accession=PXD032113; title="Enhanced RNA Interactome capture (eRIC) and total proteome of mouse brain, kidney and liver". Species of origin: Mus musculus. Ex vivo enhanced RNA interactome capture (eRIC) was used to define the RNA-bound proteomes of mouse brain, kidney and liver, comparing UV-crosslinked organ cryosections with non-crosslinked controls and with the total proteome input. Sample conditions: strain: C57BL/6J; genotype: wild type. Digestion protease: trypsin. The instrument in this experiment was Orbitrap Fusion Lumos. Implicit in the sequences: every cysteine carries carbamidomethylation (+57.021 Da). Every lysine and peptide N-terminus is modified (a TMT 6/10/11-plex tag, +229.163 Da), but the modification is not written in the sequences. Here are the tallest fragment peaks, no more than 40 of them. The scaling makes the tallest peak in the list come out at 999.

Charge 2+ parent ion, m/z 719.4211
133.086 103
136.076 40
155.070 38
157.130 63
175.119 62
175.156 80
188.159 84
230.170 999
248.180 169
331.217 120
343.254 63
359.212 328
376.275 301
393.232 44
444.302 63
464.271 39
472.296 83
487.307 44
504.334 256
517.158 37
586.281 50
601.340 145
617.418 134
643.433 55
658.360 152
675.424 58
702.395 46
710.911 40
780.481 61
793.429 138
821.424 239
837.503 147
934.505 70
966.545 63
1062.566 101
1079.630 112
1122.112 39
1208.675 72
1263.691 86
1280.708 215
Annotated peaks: 136.076 (imm. Y), 230.170 (tag ion), 331.217 (a1+), 359.212 (b1+), 376.275 (y1+), 444.302 (a2+), 472.296 (b2+), 487.307 (y2-NH3+), 504.334 (y2+), 601.340 (b3+), 617.418 (y3+), 658.360 (b4+), 710.911 (parent-NH3++), 780.481 (y4+), 793.429 (a5+), 821.424 (b5+), 837.503 (y5+), 934.505 (b6+), 966.545 (y6+), 1062.566 (b7+), 1079.630 (y7+)
Best hit: ELEGYLQK
Confidence: fairly confident
Monoisotopic mass: 1436.8281 Da | Mass error: -0.3 ppm | Matched intensity: 72% | Cleavages seen: 7 of 7 | Precursor neutral mass: 1436.828 Da